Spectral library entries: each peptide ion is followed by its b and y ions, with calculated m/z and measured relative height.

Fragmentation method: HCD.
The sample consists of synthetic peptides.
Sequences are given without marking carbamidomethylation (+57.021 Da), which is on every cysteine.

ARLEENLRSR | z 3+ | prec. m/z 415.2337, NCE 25
1) 175.119 : 120 y1
2) 209.630 : 20 y3(2+)
3) 228.146 : 140 b2
4) 235.640 : 30 b4(2+)
5) 262.151 : 250 y2
6) 266.172 : 80 y4(2+)
7) 300.161 : 30 b5(2+)
8) 323.193 : 719 y5(2+)
9) 341.230 : 50 b3
10) 357.182 : 40 b6(2+)
11) 387.714 : 649 y6(2+)
12) 452.236 : 210 y7(2+)
13) 470.272 : 350 b4
14) 491.775 : 130 b8(2+)
15) 508.778 : 999 y8(2+)
16) 535.291 : 70 b9(2+)
17) 599.315 : 320 b5
18) 713.358 : 130 b6

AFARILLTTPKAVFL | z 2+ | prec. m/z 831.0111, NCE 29
1) 219.113 : 30 b2
2) 279.170 : 100 y2
3) 446.251 : 40 b4
4) 559.335 : 40 b5
5) 577.371 : 20 y5
6) 606.877 : 40 b11(2+)
7) 642.395 : 999 b12(2+)
8) 672.419 : 130 b6
9) 674.424 : 150 y6
10) 691.930 : 669 b13(2+)
11) 765.464 : 110 b14(2+)
12) 775.471 : 20 y7
13) 785.503 : 250 b7
14) 876.519 : 20 y8
15) 886.551 : 220 b8
16) 987.599 : 839 b9
17) 1102.687 : 50 y10
18) 1212.746 : 90 b11
19) 1283.783 : 40 b12
20) 1382.852 : 30 b13

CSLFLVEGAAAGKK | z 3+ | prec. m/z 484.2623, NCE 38
1) 147.113 : 300 y1
2) 237.655 : 90 y5(2+)
3) 248.070 : 290 b2
4) 273.174 : 40 y6(2+)
5) 275.208 : 240 y2
6) 301.685 : 20 y7(2+)
7) 332.229 : 519 y3
8) 361.154 : 999 b3
9) 403.266 : 609 y4
10) 474.303 : 509 y5
11) 508.222 : 480 b4
12) 545.341 : 200 y6
13) 602.362 : 889 y7
14) 621.307 : 200 b5
15) 720.375 : 70 b6
16) 731.405 : 809 y8
17) 830.473 : 250 y9
18) 943.557 : 70 y10

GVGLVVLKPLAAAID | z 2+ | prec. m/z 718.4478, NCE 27
1) 157.097 : 70 b2
2) 214.119 : 240 b3
3) 247.129 : 649 y2
4) 318.166 : 70 y3
5) 327.203 : 500 b4
6) 389.203 : 30 y4
7) 426.271 : 490 b5
8) 460.240 : 10 y5
9) 488.831 : 20 b10(2+)
10) 524.350 : 100 b11(2+)
11) 525.340 : 280 b6
12) 559.868 : 360 b12(2+)
13) 595.387 : 330 b13(2+)
14) 638.424 : 310 b7
15) 651.929 : 10 b14(2+)
16) 670.377 : 180 y7
17) 766.519 : 60 b8
18) 798.472 : 220 y8
19) 863.571 : 150 b9
20) 911.556 : 250 y9
21) 976.655 : 140 b10
22) 1010.624 : 440 y10
23) 1047.693 : 130 b11
24) 1109.693 : 320 y11
25) 1118.730 : 250 b12
26) 1189.767 : 999 b13
27) 1279.798 : 30 y13

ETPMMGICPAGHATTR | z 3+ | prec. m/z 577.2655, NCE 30
1) 175.119 : 50 y1
2) 231.098 : 70 b2
3) 293.159 : 60 y5(2+)
4) 321.670 : 40 y6(2+)
5) 357.188 : 20 y7(2+)
6) 377.214 : 60 y3
7) 405.714 : 270 y8(2+)
8) 448.251 : 140 y4
9) 459.191 : 10 b4
10) 485.730 : 519 y9(2+)
11) 542.272 : 60 y10(2+)
12) 570.783 : 450 y11(2+)
13) 585.310 : 100 y5
14) 636.303 : 769 y12(2+)
15) 642.332 : 200 y6
16) 701.823 : 270 y13(2+)
17) 713.369 : 110 y7
18) 750.349 : 240 y14(2+)
19) 810.422 : 999 y8
20) 970.452 : 330 y9
21) 1140.558 : 90 y11
22) 1271.598 : 50 y12

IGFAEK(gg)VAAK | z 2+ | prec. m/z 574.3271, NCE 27
1) 147.113 : 170 y1
2) 171.113 : 210 b2
3) 218.150 : 250 y2
4) 289.187 : 250 y3
5) 318.181 : 290 b3
6) 380.222 : 20 y6(2+)
7) 388.255 : 190 y4
8) 389.218 : 100 b4
9) 415.740 : 140 y7(2+)
10) 465.756 : 20 b8(2+)
11) 489.274 : 939 y8(2+)
12) 517.785 : 699 y9(2+)
13) 630.393 : 330 y5
14) 759.436 : 679 y6
15) 830.473 : 999 y7
16) 859.467 : 130 b7
17) 930.504 : 160 b8
18) 977.541 : 350 y8
19) 1001.541 : 150 b9
20) 1034.563 : 849 y9

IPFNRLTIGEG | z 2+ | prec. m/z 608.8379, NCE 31
1) 205.082 : 70 y2
2) 211.144 : 140 b2
3) 262.103 : 240 y3
4) 314.682 : 30 b5(2+)
5) 375.187 : 110 y4
6) 421.748 : 260 b7(2+)
7) 476.235 : 40 y5
8) 478.290 : 20 b8(2+)
9) 506.801 : 40 b9(2+)
10) 552.296 : 999 y10(2+)
11) 571.322 : 70 b10(2+)
12) 628.357 : 170 b5
13) 741.441 : 60 b6
14) 745.420 : 130 y7
15) 842.488 : 619 b7
16) 859.463 : 390 y8
17) 955.572 : 170 b8
18) 1006.532 : 959 y9
19) 1012.594 : 160 b9
20) 1103.584 : 869 y10

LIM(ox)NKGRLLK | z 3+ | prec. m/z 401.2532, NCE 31
1) 147.113 : 290 y1
2) 227.175 : 90 b2
3) 260.197 : 50 y2
4) 293.705 : 10 y5(2+)
5) 357.753 : 50 y6(2+)
6) 373.281 : 10 y3
7) 414.774 : 170 y7(2+)
8) 471.781 : 90 b8(2+)
9) 488.292 : 999 y8(2+)
10) 528.323 : 20 b9(2+)
11) 544.834 : 719 y9(2+)
12) 586.404 : 230 y5
13) 714.498 : 90 y6
14) 828.541 : 130 y7
15) 829.471 : 50 b7
16) 942.555 : 20 b8